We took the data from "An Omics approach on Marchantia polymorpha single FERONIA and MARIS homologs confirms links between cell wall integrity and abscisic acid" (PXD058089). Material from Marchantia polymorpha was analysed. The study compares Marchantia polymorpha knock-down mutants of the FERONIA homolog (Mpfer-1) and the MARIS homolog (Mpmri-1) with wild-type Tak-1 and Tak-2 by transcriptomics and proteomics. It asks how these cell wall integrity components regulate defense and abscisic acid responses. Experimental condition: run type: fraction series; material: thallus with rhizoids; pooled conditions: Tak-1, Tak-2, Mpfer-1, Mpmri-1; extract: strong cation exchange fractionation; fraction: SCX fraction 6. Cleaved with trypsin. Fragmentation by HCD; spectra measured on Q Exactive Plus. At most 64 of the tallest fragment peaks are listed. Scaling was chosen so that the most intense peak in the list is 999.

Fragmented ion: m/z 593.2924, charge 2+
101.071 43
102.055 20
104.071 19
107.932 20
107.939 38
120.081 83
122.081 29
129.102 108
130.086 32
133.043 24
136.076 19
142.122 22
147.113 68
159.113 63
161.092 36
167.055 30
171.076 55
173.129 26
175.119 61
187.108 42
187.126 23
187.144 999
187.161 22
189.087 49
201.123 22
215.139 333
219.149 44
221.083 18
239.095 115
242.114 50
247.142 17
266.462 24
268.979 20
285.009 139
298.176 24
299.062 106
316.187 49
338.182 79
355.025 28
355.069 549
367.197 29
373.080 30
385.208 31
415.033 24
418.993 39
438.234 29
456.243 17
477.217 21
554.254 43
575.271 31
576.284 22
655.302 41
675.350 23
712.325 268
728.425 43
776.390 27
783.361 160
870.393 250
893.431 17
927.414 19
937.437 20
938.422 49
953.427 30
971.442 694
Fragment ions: 175.119 is y1; 338.182 is y2; 554.254 is y4; 655.302 is y5; 712.325 is y6; 783.361 is y7; 870.393 is y8; 971.442 is y9; 215.139 is b2; 316.187 is b3; 953.427 is y9-H2O; 477.217 is y9-H2O++; 298.176 is b3-H2O; 385.208 is b4-H2O; 456.243 is b5-H2O; 187.144 is a2; 161.092 is internal-TS-CO; 171.076 is internal-TS-H2O; 189.087 is internal-TS; 102.055 is E immonium; 136.076 is Y immonium
Leading candidate: TITSAGTSEYR
Est. probability: 0.99
Modifications: none
Calculated monoisotopic mass: 1184.5673 Da
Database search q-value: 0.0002